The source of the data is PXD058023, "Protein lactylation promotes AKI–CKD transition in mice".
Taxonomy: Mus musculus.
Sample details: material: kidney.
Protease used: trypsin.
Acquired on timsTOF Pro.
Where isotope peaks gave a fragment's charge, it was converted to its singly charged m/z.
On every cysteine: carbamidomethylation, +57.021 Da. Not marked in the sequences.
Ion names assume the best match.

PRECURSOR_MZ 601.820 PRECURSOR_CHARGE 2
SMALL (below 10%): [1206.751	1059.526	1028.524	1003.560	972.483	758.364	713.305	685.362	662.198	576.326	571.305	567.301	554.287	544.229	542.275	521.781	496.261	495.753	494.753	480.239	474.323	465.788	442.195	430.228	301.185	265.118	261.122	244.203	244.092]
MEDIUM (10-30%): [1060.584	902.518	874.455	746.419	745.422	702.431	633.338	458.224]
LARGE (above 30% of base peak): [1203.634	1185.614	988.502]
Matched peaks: 745.422 is y6; 874.455 is y7 +E; 988.502 is y8 +N; 494.753 is y8++; 458.224 is b4; 571.305 is b5 +L; 1028.524 is b9; 554.287 is b5-NH3; 301.185 is a3; 430.228 is a4
Leading candidate: TINELGEK(lac)AR
ID confidence: 65%
Alternative assignments: another sequence or form, 35%
Measured neutral mass: 1201.625 Da